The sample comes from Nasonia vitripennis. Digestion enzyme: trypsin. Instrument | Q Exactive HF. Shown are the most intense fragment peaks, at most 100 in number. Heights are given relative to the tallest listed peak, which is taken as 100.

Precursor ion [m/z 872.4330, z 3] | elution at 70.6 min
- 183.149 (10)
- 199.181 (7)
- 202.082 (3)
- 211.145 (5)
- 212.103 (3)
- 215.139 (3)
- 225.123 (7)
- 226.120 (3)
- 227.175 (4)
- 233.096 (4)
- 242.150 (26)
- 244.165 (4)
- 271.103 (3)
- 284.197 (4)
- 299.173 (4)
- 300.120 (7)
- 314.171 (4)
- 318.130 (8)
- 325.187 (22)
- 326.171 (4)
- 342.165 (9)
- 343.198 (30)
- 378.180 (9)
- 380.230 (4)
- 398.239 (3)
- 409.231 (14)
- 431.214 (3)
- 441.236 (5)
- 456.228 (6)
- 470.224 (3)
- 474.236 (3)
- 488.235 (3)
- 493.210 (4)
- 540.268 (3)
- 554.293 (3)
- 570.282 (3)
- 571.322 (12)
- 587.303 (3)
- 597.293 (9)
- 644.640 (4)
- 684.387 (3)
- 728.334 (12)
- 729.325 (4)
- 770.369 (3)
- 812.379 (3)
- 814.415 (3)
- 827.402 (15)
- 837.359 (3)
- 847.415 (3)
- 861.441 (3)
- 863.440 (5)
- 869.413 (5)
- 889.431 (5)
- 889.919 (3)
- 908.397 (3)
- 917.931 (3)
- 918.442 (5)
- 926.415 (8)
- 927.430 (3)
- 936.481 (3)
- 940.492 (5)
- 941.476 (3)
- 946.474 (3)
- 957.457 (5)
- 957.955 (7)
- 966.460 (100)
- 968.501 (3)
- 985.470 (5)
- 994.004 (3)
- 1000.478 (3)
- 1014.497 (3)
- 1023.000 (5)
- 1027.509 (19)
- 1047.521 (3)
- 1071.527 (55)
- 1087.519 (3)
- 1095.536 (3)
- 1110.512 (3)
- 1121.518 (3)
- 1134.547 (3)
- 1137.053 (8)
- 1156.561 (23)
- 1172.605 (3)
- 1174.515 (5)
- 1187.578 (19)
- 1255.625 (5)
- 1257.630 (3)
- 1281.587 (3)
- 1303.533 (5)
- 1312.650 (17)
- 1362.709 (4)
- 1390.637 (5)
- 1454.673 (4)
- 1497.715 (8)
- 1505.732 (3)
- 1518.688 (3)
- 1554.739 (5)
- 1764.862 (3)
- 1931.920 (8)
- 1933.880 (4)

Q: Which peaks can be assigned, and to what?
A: 966.460 (y17^2+), 1071.527 (y19^2+), 343.198 (b3), 242.150 (b2), 325.187 (b3-H2O), 1187.578 (y21^2+), 183.149 (int PI-CO), 378.180 (y3), 1931.920 (y17), 1137.053 (y20^2+), 225.123 (b2-NH3), 957.955 (y17-NH3^2+), 456.228 (b4-H2O), 211.145 (int PI), 1023.000 (y18^2+), 889.431 (y15^2+), 957.457 (y17-H2O^2+), 326.171 (b3-NH3), 233.096 (int TM), 493.210 (y4), 837.359 (y7), 917.931 (y16^2+), 684.387 (b6), 1281.587 (y11), 1014.497 (y18-NH3^2+), 474.236 (b4), 908.397 (y8), 212.103 (int PN)

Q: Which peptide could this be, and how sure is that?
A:
- LQTMPIPGPNERPLYAGTWDC[+57.0215]AK (0.99)

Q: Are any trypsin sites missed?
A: Count: 0.

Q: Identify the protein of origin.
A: Congested-like trachea protein (100120698, A0A7M7HED5), residues 35 to 57.